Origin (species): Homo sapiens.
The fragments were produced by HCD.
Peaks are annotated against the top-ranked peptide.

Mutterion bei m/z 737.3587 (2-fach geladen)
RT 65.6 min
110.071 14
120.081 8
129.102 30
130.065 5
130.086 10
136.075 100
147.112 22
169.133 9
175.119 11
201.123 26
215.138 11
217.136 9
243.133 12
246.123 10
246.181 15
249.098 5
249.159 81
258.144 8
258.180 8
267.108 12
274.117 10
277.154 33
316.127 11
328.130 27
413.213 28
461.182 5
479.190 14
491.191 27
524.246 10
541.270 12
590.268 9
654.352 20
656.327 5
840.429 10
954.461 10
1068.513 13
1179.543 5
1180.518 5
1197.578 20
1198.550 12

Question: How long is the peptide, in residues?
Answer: 11 amino acid residues.

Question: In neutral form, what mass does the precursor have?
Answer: The value is 1472.703 Da, the product of (m/z − 1.00728) and 2.

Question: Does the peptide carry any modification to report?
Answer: No, none.

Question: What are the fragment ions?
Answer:
ion	m/z
y1	147.112
y3	413.213
y4	541.270
y5	654.352
y6	840.429
y7	954.461
y8	1068.513
b2	277.154
b9	1198.550
y1-H2O	129.102
y1-NH3	130.086
y2-H2O	258.144
y4-NH3	524.246
y9-H2O	1179.543
y9-NH3	1180.518
y9-H2O++	590.268
a2	249.159
int(LE-CO)	215.138
int(LE)	243.133
int(HE-H2O)	249.098
int(HE)	267.108
imm. H	110.071
imm. Y	136.075

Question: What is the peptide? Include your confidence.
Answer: {"YLENNWLQHEK": "99%"}

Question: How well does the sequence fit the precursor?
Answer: The expected m/z is 737.3597, making the error -1.3 ppm.